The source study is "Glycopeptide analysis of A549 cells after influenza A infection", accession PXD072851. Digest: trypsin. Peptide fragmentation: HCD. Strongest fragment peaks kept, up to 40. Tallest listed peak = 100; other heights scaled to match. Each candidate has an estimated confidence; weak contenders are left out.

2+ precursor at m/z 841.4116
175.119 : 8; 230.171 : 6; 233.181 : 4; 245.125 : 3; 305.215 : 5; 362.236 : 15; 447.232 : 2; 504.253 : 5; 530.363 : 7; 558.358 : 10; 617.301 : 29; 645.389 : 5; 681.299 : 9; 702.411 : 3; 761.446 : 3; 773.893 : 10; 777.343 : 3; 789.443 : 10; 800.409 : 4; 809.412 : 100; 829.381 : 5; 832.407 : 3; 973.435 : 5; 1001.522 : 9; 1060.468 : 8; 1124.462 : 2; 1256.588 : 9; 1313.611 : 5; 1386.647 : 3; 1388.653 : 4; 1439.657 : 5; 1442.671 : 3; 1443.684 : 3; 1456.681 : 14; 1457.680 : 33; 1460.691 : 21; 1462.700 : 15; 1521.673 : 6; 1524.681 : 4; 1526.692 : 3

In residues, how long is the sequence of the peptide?
It contains 14 residues.

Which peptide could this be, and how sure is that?
1) [TMTpro]-GPVSGSPDSM[Oxidation]NASR, 99%

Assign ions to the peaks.
y1 at 175.119 | y4 at 447.232 | y6 at 681.299 | y11 at 1124.462 | b1 at 362.236 | b3 at 558.358 | b4 at 645.389 | b5 at 702.411 | b6 at 789.443 | b8 at 1001.522 | y2-NH3 at 245.125 | y6-CH4SO at 617.301 | y8-CH4SO at 829.381 | y10-CH4SO at 973.435 | y11-CH4SO at 1060.468 | y13-CH4SO at 1256.588 | a3 at 530.363 | a6 at 761.446 | parent-CH4SO 2+ at 809.412 | parent-H2O 2+ at 832.407 | cleaved tag at 305.215

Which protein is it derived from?
Inhibitor of nuclear factor kappa-B kinase subunit beta (IKBKB, O14920, Homo sapiens), residues 667 to 680.